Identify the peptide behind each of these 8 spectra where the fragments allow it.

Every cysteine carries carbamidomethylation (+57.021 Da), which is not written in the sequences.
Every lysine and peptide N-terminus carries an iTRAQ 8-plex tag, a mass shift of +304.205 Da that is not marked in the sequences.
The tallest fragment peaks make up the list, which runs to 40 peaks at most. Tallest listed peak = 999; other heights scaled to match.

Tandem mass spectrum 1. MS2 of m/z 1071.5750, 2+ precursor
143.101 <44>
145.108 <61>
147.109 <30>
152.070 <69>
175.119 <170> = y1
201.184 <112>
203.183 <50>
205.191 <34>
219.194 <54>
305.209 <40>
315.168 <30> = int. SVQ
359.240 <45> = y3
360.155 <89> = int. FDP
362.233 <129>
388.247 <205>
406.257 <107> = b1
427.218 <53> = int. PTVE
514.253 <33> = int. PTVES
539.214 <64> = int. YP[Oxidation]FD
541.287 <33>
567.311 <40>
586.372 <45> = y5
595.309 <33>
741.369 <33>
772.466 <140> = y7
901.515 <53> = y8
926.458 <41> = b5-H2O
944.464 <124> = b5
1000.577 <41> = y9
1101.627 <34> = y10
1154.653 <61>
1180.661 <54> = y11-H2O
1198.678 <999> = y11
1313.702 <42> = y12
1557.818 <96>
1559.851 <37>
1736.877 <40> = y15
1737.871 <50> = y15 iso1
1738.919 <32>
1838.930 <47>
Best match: TYP[Oxidation]FDPTVESVQVALR, doubtful, 30%

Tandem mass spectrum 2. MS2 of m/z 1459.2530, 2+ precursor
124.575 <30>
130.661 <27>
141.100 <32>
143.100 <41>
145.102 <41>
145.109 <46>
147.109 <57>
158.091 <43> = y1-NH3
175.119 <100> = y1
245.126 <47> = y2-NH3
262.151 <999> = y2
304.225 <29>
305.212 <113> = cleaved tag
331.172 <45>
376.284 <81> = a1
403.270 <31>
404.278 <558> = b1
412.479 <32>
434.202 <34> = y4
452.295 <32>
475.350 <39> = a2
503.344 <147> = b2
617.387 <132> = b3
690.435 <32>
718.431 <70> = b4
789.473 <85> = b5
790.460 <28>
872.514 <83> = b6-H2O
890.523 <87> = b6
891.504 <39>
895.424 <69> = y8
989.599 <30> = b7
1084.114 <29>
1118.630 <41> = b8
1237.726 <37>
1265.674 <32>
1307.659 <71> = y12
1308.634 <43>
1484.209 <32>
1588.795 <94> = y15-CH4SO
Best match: VVNTATVEFPM[Oxidation]TALVEAYQVGN[Deamidated]SR, fairly confident, 95%; VVNTATVEFP[Oxidation]MTALVEAYQVGN[Deamidated]SR, doubtful, 5%

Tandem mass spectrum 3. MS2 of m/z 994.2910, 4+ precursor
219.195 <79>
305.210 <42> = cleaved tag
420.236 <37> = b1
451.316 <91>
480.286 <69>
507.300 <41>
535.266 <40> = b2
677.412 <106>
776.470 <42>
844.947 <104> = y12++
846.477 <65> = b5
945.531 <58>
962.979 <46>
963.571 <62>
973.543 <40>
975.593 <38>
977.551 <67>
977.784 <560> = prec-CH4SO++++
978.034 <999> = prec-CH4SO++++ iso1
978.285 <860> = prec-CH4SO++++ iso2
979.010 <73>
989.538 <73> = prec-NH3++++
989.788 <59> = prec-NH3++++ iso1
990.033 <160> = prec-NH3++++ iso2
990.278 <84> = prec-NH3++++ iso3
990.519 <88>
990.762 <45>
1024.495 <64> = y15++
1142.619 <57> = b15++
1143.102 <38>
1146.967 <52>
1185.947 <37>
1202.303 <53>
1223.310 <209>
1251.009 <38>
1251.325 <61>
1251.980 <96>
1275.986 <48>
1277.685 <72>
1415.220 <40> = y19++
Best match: DDLVVILAGYKEPM[Oxidation]DKFYESNPGLSSR selected as M+2, doubtful, 35%

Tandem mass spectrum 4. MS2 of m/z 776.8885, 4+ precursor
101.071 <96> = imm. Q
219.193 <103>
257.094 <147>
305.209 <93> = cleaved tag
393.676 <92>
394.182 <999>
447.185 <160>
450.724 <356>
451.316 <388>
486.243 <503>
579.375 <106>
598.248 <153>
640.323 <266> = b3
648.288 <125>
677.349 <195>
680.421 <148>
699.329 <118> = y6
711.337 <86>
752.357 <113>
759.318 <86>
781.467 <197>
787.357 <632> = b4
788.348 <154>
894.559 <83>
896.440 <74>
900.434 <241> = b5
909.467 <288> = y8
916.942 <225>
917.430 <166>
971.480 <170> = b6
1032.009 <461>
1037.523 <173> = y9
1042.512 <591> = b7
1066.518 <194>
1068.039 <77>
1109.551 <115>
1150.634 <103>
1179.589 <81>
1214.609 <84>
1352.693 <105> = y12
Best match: DGYM[Oxidation]LAAPGGEGAEITTIQPLPFSDLV and a sodium ion in place of a proton (+21.982 Da), position not fixed by the fragments, tentative, 40%

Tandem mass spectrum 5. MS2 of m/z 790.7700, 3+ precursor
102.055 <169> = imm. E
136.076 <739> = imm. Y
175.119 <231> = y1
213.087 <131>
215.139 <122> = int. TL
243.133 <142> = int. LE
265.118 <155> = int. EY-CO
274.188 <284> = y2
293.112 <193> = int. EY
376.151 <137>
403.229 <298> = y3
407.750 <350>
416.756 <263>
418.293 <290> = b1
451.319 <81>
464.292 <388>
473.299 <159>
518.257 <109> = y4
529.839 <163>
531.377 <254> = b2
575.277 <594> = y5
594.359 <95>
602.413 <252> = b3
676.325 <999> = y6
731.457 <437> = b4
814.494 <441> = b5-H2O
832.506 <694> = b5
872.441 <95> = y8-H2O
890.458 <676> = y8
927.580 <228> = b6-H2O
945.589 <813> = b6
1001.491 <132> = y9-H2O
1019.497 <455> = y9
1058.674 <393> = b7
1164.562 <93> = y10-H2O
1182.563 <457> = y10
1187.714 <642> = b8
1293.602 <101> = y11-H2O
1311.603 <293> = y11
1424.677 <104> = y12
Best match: LLAETLLEYETLTGDEVR selected as M+1, confident, 99%

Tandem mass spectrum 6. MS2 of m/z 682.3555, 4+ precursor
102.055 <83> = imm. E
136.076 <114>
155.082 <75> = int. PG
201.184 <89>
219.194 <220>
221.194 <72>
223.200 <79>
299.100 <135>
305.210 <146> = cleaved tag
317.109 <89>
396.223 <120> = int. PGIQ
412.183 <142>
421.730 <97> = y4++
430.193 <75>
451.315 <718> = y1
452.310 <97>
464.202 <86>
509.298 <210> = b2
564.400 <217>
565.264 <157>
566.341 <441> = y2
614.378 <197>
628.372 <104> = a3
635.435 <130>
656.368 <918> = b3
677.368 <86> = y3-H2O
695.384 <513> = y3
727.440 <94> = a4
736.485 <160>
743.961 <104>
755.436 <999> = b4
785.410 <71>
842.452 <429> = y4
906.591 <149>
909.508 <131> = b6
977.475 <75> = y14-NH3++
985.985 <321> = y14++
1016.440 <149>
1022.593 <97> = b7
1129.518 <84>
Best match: FGFVPGIQEEM[Oxidation]TNLFEDK selected as M+1, fairly confident, 90%

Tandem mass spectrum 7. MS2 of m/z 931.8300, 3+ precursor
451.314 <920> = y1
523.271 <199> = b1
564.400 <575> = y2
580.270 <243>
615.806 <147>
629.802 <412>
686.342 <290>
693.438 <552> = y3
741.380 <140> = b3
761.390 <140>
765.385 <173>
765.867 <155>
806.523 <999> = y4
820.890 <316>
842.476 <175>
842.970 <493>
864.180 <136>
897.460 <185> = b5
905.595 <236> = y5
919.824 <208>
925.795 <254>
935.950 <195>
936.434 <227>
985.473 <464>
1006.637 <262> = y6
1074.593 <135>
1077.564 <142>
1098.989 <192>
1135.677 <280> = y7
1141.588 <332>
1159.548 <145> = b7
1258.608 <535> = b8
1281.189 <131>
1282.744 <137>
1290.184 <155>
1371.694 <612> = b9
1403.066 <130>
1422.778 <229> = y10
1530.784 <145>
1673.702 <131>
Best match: W[Dioxidation]AFGVM[Oxidation]DVLGTEETVLEIK, fairly confident, 90%

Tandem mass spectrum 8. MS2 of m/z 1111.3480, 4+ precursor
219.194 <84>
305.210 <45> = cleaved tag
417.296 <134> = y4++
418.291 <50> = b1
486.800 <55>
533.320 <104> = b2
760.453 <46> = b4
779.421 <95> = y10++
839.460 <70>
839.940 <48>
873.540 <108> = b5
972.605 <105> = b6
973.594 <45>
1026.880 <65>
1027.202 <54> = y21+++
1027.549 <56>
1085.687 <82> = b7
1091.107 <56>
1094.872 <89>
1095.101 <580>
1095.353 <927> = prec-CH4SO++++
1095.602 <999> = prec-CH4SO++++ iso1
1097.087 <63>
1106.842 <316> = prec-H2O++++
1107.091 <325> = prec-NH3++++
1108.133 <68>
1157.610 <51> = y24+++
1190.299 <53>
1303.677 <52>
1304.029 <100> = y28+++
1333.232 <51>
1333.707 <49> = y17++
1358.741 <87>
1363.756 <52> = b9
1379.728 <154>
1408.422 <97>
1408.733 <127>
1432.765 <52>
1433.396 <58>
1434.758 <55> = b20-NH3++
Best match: LDNLIVLYDANEVTLDKM[Oxidation]AEYTQ[Deamidated]SEDIIKR, tentative, 60%; LDNLIVLYDANEVTLDKM[Oxidation]AEYTQSEDIIKR selected as M+1, doubtful, 10%; LDNLIVLYDAN[Deamidated]EVTLDKM[Oxidation]AEYTQSEDIIKR, doubtful, 5%

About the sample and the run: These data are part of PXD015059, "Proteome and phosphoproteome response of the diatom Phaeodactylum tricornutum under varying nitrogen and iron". Sample species: Phaeodactylum tricornutum. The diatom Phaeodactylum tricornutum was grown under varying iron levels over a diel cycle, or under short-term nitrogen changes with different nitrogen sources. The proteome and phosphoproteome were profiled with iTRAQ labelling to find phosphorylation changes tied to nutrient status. Cleaved with trypsin. Data were collected on LTQ Orbitrap Velos.